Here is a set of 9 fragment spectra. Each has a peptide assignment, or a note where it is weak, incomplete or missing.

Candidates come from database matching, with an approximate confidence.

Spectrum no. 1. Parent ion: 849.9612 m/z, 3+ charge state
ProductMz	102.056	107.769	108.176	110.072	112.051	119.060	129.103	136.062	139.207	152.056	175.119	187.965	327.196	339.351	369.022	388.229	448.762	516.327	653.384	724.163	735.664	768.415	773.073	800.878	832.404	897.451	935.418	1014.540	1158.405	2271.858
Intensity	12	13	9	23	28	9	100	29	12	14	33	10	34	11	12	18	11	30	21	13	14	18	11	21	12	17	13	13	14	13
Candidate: no reliable match

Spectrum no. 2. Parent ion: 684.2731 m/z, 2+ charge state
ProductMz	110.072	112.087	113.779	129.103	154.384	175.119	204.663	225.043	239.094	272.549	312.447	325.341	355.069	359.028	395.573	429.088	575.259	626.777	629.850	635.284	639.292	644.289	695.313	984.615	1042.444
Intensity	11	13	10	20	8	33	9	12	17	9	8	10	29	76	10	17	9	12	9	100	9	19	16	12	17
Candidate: no confident match

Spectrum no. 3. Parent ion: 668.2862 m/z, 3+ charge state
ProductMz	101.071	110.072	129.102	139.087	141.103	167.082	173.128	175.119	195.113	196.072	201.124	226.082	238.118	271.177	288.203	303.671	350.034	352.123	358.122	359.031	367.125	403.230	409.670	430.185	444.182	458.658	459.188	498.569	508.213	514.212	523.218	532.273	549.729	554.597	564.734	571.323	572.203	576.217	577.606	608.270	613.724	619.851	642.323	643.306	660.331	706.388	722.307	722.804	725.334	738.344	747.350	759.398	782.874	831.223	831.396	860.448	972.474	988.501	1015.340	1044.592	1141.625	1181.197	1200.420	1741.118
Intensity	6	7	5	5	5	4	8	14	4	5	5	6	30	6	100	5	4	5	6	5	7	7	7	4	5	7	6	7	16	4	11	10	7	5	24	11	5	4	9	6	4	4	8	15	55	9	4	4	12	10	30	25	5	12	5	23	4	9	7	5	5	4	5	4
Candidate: no confident match

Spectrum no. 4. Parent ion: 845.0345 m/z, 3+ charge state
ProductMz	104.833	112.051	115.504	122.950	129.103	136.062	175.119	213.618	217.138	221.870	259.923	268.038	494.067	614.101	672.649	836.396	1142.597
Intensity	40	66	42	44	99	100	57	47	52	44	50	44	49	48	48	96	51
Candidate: not identified

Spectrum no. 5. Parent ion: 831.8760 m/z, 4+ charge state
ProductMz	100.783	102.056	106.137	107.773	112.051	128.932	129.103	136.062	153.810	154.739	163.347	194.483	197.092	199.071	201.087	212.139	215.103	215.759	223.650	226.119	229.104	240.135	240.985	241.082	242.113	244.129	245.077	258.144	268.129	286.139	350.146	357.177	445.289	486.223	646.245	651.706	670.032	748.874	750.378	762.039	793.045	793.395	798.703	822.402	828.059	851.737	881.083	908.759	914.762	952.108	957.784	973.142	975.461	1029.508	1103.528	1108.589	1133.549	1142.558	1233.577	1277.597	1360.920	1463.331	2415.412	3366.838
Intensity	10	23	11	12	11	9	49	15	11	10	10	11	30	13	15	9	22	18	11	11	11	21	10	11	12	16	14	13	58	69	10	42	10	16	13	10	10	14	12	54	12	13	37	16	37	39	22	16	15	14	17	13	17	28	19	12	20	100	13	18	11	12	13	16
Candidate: unassigned

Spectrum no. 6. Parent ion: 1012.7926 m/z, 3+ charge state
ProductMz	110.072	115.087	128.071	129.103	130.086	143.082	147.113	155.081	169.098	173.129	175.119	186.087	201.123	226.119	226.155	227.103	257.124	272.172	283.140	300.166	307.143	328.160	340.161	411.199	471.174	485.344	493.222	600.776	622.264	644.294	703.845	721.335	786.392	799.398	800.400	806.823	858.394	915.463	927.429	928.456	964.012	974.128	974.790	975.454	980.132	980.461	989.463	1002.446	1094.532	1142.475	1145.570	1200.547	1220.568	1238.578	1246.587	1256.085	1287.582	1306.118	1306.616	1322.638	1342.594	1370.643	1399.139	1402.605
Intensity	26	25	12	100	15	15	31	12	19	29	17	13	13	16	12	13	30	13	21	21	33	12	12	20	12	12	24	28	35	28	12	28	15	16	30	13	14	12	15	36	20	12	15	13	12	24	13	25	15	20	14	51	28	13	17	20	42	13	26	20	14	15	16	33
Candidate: AAGGATAGSRQPS(+79.97)VETLDSPTGSHVEWC(+57.02)K
Estimated probability: 60%
Other candidates: AAGGATAGSRQPSVET(+79.97)LDSPTGSHVEWC(+57.02)K 15%; AAGGATAGS(+79.97)RQPSVETLDSPTGSHVEWC(+57.02)K 10%; AAGGAT(+79.97)AGSRQPSVETLDSPTGSHVEWC(+57.02)K 10%
Annotated peaks for the first candidate:
m/z 147.113: y1
m/z 307.143: y2
m/z 493.222: y3
m/z 622.264: y4
m/z 721.335: y5
m/z 858.394: y6
m/z 1002.446: y8
m/z 1200.547: y10
m/z 600.776: y10++
m/z 1287.582: y11
m/z 1402.605: y12
m/z 143.082: b2
m/z 257.124: b4
m/z 328.160: b5
m/z 644.294: b9
m/z 800.400: b10
m/z 928.456: b11
m/z 129.103: y1-H2O
m/z 130.086: y1-NH3
m/z 1306.118: y24-H3PO4++
m/z 411.199: b6-H2O
m/z 1094.532: b13-H3PO4
m/z 1322.638: b15-H3PO4
m/z 115.087: a2
m/z 300.166: a5
m/z 980.132: precursor-H3PO4+++
m/z 186.087: internal AGG
m/z 226.119: internal QP
m/z 110.072: imm. H
m/z 980.461: precursor-H3PO4+++ isotope
m/z 1306.616: y24-H3PO4++ isotope

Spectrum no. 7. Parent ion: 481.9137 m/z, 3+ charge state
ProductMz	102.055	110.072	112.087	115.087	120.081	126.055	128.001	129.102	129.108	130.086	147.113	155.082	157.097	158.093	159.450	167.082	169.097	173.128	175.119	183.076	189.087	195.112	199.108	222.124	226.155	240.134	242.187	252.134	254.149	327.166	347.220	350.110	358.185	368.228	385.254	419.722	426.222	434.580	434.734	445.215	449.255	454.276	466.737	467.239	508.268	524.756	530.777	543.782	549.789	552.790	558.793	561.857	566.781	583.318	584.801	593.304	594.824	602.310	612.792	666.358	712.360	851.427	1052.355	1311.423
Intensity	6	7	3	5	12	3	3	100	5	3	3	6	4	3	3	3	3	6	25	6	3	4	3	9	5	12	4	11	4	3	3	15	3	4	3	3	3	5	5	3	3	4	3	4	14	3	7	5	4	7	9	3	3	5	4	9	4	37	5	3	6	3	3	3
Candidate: unassigned

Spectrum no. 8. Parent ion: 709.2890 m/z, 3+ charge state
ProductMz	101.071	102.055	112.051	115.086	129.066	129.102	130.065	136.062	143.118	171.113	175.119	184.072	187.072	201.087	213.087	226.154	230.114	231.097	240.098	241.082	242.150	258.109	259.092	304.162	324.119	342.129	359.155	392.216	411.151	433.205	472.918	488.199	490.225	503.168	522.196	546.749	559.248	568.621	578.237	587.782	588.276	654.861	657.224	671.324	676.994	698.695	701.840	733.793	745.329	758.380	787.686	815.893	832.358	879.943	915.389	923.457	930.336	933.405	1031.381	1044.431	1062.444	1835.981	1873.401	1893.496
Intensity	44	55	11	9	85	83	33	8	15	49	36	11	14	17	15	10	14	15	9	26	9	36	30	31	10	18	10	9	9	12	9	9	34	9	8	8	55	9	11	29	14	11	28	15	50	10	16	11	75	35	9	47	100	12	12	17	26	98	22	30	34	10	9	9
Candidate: no confident match

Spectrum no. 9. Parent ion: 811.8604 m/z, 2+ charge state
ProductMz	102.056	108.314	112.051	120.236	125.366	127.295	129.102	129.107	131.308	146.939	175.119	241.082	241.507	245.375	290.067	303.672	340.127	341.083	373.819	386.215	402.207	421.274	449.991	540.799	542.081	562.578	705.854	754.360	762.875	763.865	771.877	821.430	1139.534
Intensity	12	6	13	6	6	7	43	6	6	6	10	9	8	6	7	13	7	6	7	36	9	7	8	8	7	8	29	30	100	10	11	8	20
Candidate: no reliable match

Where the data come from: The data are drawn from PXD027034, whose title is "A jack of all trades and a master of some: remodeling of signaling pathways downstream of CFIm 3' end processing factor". Source organism: Homo sapiens. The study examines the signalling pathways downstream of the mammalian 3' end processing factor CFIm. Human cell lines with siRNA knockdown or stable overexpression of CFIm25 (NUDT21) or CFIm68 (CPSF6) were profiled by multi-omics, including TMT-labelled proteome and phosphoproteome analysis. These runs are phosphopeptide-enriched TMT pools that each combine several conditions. These spectra were measured on Q Exactive HF.